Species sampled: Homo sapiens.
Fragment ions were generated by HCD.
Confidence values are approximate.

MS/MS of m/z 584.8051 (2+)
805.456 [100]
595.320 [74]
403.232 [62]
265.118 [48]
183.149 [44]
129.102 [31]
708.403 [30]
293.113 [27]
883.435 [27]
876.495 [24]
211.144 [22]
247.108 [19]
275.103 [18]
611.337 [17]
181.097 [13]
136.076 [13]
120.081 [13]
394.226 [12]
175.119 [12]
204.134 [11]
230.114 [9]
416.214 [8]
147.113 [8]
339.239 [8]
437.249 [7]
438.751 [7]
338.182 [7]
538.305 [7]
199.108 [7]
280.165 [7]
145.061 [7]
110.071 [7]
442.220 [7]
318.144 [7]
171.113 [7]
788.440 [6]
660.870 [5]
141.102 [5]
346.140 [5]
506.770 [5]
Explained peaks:
175.119  y1 +R
338.182  y2 +Y
437.249  y3 +V
595.320  y5 +GT
708.403  y6 +L
805.456  y7 +P
403.232  y7^2
876.495  y8 +A
438.751  y8^2
293.113  b2 +EY
394.226  y7-H2O^2
275.103  b2-H2O
346.140  b3-H2O
265.118  a2
171.113  internal-LG
183.149  internal-PL-CO
211.144  internal-PL
136.076  imm(Y)
Likeliest peptide: EYAPLGTVYR, probability 0.99
Chemical formula: C54H81N13O16 | Theoretical neutral mass: 1167.5924 Da | Precursor error: +2.8 ppm | Bonds covered: 7 of 9 | Protein match: Aurora kinase A (AURKA, O14965) | Residues: 211-220 | Taxon: Homo sapiens | Observed mass: 1167.596 Da